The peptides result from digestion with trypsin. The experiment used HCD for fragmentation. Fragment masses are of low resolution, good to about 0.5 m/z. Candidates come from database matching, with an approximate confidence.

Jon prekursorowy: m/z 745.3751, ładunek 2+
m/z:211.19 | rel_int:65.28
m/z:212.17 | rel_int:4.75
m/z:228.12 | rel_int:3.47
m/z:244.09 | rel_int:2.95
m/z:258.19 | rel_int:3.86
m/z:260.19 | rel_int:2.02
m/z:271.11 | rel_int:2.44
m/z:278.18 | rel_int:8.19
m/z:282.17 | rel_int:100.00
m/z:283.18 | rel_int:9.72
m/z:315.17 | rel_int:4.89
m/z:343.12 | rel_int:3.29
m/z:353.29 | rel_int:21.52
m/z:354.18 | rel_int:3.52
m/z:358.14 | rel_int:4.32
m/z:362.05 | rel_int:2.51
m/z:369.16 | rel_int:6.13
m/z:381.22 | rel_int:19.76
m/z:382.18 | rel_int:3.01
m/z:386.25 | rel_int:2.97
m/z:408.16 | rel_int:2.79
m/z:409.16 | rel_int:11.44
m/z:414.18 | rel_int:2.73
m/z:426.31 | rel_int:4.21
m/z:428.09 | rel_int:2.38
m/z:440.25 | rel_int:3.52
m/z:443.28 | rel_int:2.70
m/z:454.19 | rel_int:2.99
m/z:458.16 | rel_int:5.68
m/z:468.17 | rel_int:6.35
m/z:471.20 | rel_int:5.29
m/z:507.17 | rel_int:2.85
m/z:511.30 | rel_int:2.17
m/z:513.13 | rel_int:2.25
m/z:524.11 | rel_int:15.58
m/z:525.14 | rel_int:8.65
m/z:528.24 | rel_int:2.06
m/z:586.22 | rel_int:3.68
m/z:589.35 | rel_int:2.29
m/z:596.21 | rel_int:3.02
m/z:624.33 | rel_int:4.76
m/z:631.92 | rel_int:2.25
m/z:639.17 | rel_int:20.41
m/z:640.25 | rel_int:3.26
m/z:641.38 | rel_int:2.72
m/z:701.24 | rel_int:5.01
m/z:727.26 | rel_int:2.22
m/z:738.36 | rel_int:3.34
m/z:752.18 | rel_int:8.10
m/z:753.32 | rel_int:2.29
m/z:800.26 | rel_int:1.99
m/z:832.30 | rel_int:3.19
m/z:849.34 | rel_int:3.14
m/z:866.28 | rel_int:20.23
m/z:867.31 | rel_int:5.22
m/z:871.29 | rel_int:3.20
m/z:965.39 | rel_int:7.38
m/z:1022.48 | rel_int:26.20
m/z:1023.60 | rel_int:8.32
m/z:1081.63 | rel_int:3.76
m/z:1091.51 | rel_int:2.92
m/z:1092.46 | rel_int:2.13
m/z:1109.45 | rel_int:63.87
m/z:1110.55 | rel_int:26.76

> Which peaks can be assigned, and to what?
y2+ +MK	278.18
y3+ +M	409.16
y4+ +D	524.11
y5+ +D	639.17
y6+ +I	752.18
y7+ +N	866.28
y8+ +V	965.39
y9+ +G	1022.48
y10+ +S	1109.45
b2+ +PI	211.19
b3+ +A	282.17
b4+ +V	381.22
b5+ +S	468.17
b7+ +GV	624.33
b8+ +N	738.36
b11+ +IDD	1081.63
y2-H2O+	260.19
y7-NH3+	849.34
y10-H2O+	1091.51
a4+	353.29
a5+	440.25
b4+ 13C	382.18
y6+ 13C	753.32
y7+ 13C	867.31
y9+ 13C	1023.60
y10+ 13C	1110.55

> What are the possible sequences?
PIAVSGVNIDDMMK
Confidence in the match: 99%

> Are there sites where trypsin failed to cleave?
The peptide contains none.

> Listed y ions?
y2, y3, y4, y5, y6, y7, y8, y9 and y10.

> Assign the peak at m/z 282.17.
The ion b3+ accounts for m/z 282.17: the first 3 residues (PIA), charge 1+.

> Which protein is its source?
Glucose-6-phosphate isomerase (pgi, P80860), residues 218 to 231.